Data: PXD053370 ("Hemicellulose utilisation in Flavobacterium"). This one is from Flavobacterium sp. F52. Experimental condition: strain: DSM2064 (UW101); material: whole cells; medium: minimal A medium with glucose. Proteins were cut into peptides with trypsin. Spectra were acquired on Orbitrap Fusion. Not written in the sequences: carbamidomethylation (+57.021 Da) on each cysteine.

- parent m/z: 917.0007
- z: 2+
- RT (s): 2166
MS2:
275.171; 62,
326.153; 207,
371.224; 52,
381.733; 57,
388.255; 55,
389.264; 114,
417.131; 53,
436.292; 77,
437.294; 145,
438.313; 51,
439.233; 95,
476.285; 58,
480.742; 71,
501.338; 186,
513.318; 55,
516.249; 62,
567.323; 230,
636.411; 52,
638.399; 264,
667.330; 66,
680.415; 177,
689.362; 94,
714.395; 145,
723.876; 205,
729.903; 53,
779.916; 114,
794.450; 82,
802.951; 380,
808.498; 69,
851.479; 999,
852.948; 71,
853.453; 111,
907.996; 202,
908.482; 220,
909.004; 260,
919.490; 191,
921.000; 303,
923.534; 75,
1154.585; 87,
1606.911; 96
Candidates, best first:
- MPPLKLDDDAVHLLQK, probability 0.99
Error: +0.1 ppm; Explained intensity: 54%; Neutral mass: 1831.987 Da
Assigned peaks:
mz,ion
275.171,y2
326.153,b3
371.224,y3-NH3
388.255,y3
436.292,int(PPLK)
439.233,b4
501.338,y4
638.399,y5
680.415,b6
779.916,b14 2+
802.951,y14 2+
808.498,y7
851.479,y15 2+
907.996,prec-H2O 2+
908.482,prec-NH3 2+
923.534,y8